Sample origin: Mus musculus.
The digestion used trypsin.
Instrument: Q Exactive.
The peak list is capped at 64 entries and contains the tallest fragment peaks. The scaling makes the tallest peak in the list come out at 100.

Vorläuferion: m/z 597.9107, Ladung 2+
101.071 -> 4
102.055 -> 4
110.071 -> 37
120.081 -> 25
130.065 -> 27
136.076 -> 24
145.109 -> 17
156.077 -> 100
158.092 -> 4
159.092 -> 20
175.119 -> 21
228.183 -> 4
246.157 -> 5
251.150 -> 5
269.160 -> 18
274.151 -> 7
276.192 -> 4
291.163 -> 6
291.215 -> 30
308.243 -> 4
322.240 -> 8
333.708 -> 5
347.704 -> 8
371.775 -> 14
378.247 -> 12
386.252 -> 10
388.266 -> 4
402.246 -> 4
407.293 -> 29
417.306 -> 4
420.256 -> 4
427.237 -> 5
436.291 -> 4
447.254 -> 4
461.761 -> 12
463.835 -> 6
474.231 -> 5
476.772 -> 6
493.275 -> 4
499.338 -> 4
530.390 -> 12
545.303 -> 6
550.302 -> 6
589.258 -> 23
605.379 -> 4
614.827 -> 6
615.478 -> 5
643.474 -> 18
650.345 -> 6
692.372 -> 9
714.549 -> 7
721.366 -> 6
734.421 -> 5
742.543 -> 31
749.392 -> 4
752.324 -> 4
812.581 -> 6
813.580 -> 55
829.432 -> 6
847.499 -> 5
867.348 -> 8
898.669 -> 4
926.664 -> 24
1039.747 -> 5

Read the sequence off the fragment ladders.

Precursor at m/z 597.9107 and 2+, hence neutral mass 1193.807 Da.

The b series goes from the N-terminus, and its starting value is a proton (1.007):
b1 417.306: +416.299 = K(+144.10) with the terminal +144.10
b2 530.390: +113.084 = L/I
b3 643.474: +113.084 = L/I
b4 742.543: +99.069 = V
b5 813.580: +71.037 = A
b6 926.664: +113.084 = L/I
b7 1039.747: +113.083 = L/I
End of the b ladder to MH+ - H2O: 137.06 = H

The spectrum is assigned to [+144.1021]-K[+144.1021]LLVALLH, calculated mass 1193.810 Da. The masses do not tell L from I, so that choice is not read from the ladders.

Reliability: 0.99
Annotation: 156.08 y1; 269.16 y2; 417.31 b1; 530.39 b2; 643.47 b3; 742.54 b4; 371.78 b4(2+); 813.58 b5; 407.29 b5(2+); 926.66 b6; 463.84 b6(2+); 1039.75 b7; 251.15 y2-H2O; 615.48 a3; 714.55 a4; 898.67 a6; 110.07 H immonium; 145.11 tag ion